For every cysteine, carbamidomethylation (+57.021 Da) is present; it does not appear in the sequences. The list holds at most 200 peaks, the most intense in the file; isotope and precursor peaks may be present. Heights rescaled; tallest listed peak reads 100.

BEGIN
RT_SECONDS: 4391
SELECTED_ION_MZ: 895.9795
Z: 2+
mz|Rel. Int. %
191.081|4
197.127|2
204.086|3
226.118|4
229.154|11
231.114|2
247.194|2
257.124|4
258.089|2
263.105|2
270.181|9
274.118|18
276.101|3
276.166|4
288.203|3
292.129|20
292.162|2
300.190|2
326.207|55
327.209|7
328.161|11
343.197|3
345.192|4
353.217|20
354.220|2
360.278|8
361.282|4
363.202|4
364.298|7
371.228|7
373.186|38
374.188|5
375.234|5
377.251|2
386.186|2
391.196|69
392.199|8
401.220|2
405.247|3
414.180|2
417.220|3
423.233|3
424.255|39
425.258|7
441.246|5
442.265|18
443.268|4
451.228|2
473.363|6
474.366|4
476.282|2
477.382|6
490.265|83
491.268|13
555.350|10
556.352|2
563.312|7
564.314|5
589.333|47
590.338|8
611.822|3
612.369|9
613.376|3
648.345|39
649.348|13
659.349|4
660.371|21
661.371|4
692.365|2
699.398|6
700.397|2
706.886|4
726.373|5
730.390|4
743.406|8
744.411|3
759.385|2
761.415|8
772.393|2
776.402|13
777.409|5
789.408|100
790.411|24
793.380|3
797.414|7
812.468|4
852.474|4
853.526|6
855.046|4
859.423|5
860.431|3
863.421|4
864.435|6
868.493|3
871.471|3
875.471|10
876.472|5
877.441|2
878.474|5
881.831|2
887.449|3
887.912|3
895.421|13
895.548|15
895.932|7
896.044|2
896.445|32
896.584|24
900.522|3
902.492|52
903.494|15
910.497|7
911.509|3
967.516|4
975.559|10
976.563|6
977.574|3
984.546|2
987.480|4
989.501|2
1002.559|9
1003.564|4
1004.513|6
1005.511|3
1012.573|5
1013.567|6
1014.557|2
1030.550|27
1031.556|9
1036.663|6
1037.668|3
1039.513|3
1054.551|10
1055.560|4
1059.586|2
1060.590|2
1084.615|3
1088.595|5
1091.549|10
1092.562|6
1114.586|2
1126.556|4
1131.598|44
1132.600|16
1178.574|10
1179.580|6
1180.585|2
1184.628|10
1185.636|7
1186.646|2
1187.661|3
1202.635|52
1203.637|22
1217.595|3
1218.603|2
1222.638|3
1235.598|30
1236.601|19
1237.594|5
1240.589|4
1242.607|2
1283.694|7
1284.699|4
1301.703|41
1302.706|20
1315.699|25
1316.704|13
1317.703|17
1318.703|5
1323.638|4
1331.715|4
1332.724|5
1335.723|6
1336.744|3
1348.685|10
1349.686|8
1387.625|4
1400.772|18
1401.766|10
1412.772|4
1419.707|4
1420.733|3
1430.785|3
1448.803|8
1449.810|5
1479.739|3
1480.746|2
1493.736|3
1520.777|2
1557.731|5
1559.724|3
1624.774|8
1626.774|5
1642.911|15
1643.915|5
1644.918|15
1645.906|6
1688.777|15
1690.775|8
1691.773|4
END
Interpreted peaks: 288.203 y2 +LR, 375.234 y3 +S, 476.282 y4 +T, 563.312 y5 +S, 789.408 y7 +PE, 902.492 y8 +L, 1030.550 y9 +Q, 1131.598 y10 +T, 1202.635 y11 +A, 1301.703 y12 +V, 1400.772 y13 +V, 191.081 b1 +(+43.01)-F, 292.129 b2 +T, 391.196 b3 +V, 490.265 b4 +V, 589.333 b5 +V, 660.371 b6 +A, 761.415 b7 +T, 1002.559 b9 +QL, 1184.628 y11-H2O, 1283.694 y12-H2O, 274.118 b2-H2O, 373.186 b3-H2O, 743.406 b7-H2O, 871.471 b8-H2O, 984.546 b9-H2O, 363.202 a3, 270.181 int(VVA), 300.190 int(TVV), 343.197 int(TQL), 371.228 int(VVAT), 374.188 b3-H2O 13C, 392.199 b3 13C, 491.268 b4 13C, 564.314 y5 13C, 590.338 b5 13C, 661.371 b6 13C, 744.411 b7-H2O 13C, 790.411 y7 13C, 903.494 y8 13C, 1003.564 b9 13C, 1031.556 y9 13C, 1132.600 y10 13C, 1185.636 y11-H2O 13C, 1186.646 y11-H2O 13C2, 1203.637 y11 13C, 1284.699 y12-H2O 13C, 1302.706 y12 13C, 1401.766 y13 13C
What it could be:
#1 (+43.01)-FTVVVATQLPESTSLR - near certain
Elemental formula: C79H131N21O26 | Calculated mass: 1789.9574 Da | Precursor mass error: -7.2 ppm | Explained intensity: 47% | Cleavages seen: 13 of 15 | Protein match: NEDD8-activating enzyme E1 regulatory subunit (NAE1, Q13564) | Position in protein: 123-138 | Species: Homo sapiens | Observed mass: 1789.944 Da

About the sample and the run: Species: Homo sapiens. Sample details: strain: BT-474; material: cultured breast cancer cells; extract: full proteome, hydrophilic strong anion exchange fractionation; fraction: 4. Proteins were proteolysed with trypsin. Precursors were fragmented using HCD.